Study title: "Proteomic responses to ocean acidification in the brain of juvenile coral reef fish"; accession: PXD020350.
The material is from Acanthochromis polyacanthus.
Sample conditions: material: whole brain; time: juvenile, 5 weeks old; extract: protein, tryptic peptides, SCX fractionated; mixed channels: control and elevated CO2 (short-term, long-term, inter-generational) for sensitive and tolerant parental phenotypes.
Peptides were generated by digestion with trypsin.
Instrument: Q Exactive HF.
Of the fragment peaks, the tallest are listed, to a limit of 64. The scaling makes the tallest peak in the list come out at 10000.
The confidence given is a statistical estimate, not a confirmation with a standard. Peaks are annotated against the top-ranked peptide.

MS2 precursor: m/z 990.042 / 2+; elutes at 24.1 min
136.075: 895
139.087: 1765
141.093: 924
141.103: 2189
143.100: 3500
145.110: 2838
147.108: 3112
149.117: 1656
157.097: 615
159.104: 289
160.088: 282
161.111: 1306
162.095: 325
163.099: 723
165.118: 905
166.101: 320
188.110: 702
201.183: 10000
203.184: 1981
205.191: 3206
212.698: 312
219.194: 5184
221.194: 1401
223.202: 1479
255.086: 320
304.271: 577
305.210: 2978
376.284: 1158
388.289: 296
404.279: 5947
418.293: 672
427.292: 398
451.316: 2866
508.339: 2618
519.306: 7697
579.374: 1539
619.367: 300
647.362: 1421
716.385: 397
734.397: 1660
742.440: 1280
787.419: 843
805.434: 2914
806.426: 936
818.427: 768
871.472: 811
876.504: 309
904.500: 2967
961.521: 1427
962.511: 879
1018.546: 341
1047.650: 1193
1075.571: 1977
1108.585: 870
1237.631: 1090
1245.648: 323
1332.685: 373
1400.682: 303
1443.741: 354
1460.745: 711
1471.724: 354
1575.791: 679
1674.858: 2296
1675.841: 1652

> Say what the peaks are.
451.316 = y1 +K[+304.2054], 508.339 = y2 +G, 579.374 = y3 +A, 742.440 = y4 +Y, 871.472 = y5 +E, 1018.546 = y6 +F, 1075.571 = y7 +G, 1460.745 = y11, 1575.791 = y12 +D, 404.279 = b1 +[+304.2054]-V, 519.306 = b2 +D, 647.362 = b3 +Q, 734.397 = b4 +S, 805.434 = b5 +A, 904.500 = b6 +V, 961.521 = b7 +G, 1108.585 = b8 +F, 1237.631 = b9 +E, 1400.682 = b10 +Y, 1471.724 = b11 +A, 1443.741 = y11-NH3, 716.385 = b4-H2O, 787.419 = b5-H2O, 376.284 = a1, 619.367 = a3, 876.504 = a6, 157.097 = internal VG, 136.075 = imm(Y), 305.210 = tag ion

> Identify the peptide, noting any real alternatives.
[+304.2054]-VDQSAVGFEYAGK[+304.2054] [firm, 99%]